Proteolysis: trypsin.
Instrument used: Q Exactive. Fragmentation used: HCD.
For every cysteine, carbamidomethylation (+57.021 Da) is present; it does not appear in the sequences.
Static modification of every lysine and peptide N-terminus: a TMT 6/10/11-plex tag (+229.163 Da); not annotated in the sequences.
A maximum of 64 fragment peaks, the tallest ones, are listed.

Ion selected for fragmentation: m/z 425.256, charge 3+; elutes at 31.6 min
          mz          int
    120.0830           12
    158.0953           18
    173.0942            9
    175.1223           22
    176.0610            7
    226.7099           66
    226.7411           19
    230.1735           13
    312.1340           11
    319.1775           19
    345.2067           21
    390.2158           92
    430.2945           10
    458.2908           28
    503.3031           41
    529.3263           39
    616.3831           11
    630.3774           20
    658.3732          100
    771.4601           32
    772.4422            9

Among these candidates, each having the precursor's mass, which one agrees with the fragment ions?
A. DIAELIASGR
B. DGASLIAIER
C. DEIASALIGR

A, peptide DIAELIASGR. b and y ions with a match: 10 for A, 2 for B and 6 for C.

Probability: 0.99
Ion assignments: 158.0953 -> y1-NH3 | 175.1223 -> y1 | 230.1735 -> whole tag | 319.1775 -> y3 | 345.2067 -> b1 | 390.2158 -> y4 | 430.2945 -> a2 | 458.2908 -> b2 | 503.3031 -> y5 | 529.3263 -> b3 | 616.3831 -> y6 | 630.3774 -> a4 | 658.3732 -> b4 | 771.4601 -> b5